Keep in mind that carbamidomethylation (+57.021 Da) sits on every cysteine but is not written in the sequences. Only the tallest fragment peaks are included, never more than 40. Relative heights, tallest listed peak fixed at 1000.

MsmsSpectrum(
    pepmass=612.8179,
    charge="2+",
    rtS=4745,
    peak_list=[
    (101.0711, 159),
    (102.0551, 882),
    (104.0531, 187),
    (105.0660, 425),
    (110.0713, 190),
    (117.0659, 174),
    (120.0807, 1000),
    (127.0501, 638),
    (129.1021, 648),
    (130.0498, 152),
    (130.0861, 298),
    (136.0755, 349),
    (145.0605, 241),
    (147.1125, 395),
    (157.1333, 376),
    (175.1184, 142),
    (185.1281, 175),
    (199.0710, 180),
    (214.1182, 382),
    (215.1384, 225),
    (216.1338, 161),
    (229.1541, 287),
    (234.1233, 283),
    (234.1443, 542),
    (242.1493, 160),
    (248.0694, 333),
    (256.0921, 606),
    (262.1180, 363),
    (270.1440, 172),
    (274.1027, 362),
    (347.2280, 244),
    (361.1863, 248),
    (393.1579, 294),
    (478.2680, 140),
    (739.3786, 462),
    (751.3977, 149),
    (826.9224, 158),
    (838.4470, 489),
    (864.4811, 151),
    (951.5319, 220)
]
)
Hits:
* GSELVNFMISK, 99%
Modifications: none | Formula: C54H89N13O17S | Error: -0.6 ppm | Bonds covered: 8 of 10 | From protein: Api5-prov protein, putative (Bm10134, A0A0H5S7N7) | Protein positions: 258-268 | Organism: Brugia malayi | Neutral mass: 1223.621 Da | Residues whose order the peaks leave open: G1-S2, N6-F7
Assignments: 120.0807 is imm. F, 102.0551 is imm. E, 129.1021 is y1-H2O, 127.0501 is b2-H2O, 256.0921 is b3-H2O, 234.1443 is y2, 838.4470 is y7, 739.3786 is y6, 147.1125 is y1, 214.1182 is int(VN), 262.1180 is int(NF), 274.1027 is b3, 130.0861 is y1-NH3, 393.1579 is int(NFM), 234.1233 is int(NF-CO), 361.1863 is y6-H2O++, 347.2280 is y3, 145.0605 is b2, 951.5319 is y8, 104.0531 is imm. M, 117.0659 is a2, 216.1338 is y2-H2O, 478.2680 is y4

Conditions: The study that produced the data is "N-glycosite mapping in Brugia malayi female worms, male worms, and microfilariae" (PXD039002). Organism: Brugia malayi. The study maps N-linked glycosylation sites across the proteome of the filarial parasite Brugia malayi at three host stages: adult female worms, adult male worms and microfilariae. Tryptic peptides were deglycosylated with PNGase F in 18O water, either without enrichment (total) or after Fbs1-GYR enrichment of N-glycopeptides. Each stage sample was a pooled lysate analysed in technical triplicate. Digestion enzyme: trypsin. Acquired on Q Exactive with HCD.